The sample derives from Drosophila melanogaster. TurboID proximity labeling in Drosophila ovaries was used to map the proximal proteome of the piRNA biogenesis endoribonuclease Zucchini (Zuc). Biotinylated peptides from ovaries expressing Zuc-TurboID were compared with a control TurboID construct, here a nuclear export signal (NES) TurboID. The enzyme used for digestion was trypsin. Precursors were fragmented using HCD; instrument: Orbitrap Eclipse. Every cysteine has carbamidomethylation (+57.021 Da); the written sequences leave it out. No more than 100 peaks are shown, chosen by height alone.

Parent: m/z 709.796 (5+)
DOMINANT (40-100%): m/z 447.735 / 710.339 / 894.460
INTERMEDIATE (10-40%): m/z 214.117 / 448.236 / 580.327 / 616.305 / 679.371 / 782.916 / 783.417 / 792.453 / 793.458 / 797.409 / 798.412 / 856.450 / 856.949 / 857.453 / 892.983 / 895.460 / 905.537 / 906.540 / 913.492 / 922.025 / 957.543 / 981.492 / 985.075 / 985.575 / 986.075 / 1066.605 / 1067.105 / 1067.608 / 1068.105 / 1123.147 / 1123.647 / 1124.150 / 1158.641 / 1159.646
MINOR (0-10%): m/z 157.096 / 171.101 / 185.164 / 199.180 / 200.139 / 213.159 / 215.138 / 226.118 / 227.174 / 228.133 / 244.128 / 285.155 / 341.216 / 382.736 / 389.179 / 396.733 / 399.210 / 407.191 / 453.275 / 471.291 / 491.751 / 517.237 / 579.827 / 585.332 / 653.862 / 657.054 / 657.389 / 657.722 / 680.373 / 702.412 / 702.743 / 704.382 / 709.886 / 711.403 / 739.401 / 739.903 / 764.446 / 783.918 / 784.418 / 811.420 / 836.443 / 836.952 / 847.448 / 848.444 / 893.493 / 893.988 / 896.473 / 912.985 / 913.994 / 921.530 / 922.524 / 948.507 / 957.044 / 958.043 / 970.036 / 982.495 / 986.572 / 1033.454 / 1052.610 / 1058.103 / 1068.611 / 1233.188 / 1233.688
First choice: NILKKFVTISDLRAQIAGYLYGVSPPDNPQVK
ID confidence: good
Calculated monoisotopic mass: 3543.9453 Da; Cleavages seen: 11 of 31; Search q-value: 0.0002; Taxon: Drosophila melanogaster; Order not fixed by the main ion series: N1-I2, K4-G18, Y21-G22, P26-D27, P29-K32
Fragment assignments:
y4 471.291
y5 585.332
y7 797.409
y7++ 399.210
y8 894.460
y8++ 447.735
y9 981.492
b2 228.133
b3 341.216
b18++ 985.075
b18+++ 657.054
b19++ 1066.605
b19+++ 711.403
b20++ 1123.147
b22++ 1233.188
y4-H2O 453.275
b19-NH3++ 1058.103
a2 200.139
internal GVS-H2O 226.118
internal GVS 244.128
internal YGVS 407.191
y8++ isotope 448.236
b18+++ isotope 657.389
b18+++ 2nd isotope 657.722
y7 isotope 798.412
y8 isotope 895.460
y9 isotope 982.495
b18++ isotope 985.575
b18++ 2nd isotope 986.075
b18++ 3rd isotope 986.572
b19++ isotope 1067.105
b19++ 2nd isotope 1067.608
b19++ 3rd isotope 1068.105
b20++ isotope 1123.647
b20++ 2nd isotope 1124.150
b22++ isotope 1233.688